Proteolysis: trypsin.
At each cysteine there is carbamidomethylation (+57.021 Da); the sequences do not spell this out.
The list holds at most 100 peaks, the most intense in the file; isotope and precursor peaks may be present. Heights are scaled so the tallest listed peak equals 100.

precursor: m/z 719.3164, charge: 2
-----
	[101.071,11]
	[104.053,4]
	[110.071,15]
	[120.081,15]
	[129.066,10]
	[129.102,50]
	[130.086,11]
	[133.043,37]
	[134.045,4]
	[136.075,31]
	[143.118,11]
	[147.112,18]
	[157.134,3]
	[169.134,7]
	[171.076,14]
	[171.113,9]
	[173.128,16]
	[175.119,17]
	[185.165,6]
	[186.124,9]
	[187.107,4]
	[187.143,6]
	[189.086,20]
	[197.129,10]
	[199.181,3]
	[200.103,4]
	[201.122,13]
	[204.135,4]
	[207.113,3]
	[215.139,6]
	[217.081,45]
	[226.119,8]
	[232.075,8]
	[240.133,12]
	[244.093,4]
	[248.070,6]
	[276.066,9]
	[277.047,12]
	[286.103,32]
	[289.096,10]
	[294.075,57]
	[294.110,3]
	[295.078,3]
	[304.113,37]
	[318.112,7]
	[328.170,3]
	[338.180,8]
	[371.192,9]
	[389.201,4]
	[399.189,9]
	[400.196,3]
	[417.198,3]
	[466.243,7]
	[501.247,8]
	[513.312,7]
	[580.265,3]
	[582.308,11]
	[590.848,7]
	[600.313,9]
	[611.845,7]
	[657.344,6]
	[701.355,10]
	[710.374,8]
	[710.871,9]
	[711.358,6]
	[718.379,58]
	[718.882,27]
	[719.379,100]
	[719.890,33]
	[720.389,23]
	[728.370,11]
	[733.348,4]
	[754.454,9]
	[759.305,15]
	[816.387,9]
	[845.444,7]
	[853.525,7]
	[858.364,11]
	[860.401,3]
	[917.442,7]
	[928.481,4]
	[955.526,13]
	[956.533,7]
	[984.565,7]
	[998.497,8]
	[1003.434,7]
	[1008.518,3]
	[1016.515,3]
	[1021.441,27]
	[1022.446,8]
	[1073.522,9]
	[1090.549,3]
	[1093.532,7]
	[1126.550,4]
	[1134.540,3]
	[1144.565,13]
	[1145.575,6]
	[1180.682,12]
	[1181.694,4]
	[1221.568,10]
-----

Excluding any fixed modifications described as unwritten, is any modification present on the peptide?
None.

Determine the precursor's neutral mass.
Computed: 1436.618 Da. Method: (m/z − 1.00728) × 2.

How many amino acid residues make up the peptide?
It has 13 residues.

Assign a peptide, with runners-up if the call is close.
TDSIYVHTVGACD (99%)

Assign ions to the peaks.
294.075,y2
217.081,b2
304.113,b3
133.043,imm(C(cam))
286.103,b3-H2O
136.075,imm(Y)
1021.441,y9
189.086,a2
759.305,y7
110.071,imm(H)
1144.565,b11
858.364,y8
1221.568,y11
289.096,internal GAC
399.189,b4-H2O
816.387,b7
1073.522,b10
276.066,y2-H2O
1022.446,y9 M+1
338.180,internal VHT
998.497,b9-H2O
501.247,internal YVHT
1003.434,y9-H2O
917.442,b8
1145.575,b11 M+1
134.045,imm(C(cam)) M+1
389.201,a4
1126.550,b11-H2O
1016.515,b9
417.198,b4
1134.540,y10
580.265,b5
400.196,internal YVH
295.078,y2 M+1

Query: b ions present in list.
b2, b3, b4, b5, b7, b8, b9, b10 and b11.

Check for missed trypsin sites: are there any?
Missed cleavages: none.

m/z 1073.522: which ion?
The ion b10 accounts for m/z 1073.522: the first 10 residues (TDSIYVHTVG), charge 1+.

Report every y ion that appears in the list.
y2, y7, y8, y9, y10 and y11.